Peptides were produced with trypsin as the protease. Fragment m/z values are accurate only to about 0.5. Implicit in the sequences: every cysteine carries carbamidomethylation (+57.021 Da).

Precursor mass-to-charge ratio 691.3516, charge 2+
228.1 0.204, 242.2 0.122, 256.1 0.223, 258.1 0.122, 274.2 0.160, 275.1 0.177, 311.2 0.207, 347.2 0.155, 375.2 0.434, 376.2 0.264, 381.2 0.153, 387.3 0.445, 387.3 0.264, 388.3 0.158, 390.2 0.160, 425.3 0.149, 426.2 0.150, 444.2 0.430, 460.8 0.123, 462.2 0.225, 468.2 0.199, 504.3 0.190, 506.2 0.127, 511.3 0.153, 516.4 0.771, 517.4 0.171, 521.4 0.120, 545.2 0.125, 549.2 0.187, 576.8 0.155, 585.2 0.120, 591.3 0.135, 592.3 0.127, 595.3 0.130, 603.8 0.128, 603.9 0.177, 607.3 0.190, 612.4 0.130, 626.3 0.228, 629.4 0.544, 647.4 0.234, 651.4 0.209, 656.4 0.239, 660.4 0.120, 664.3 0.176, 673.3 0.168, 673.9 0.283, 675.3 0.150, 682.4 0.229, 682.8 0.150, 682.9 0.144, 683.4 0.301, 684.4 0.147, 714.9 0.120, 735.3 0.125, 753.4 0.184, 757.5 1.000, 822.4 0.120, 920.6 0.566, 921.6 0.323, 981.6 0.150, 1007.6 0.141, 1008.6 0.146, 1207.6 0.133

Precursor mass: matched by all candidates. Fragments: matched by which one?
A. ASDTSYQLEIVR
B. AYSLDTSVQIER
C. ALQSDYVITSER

A fits best.

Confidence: very high
Peak annotations: y3 387.3 | y4 516.4 | y5 629.4 | y6 757.5 | y7 920.6 | y7 2+ 460.8 | y8 1007.6 | y8 2+ 504.3 | b4 375.2 | b5 462.2 | b7 753.4 | b11 1207.6 | b3-H2O 256.1 | b5-H2O 444.2 | b6-H2O 607.3 | b7-H2O 735.3 | a4 347.2 | b3 or y2 274.2 | y5-NH3 or y10 2+ 612.4 | precursor-H2O 2+ 682.4 | y4 iso1 517.4 | y7 iso1 921.6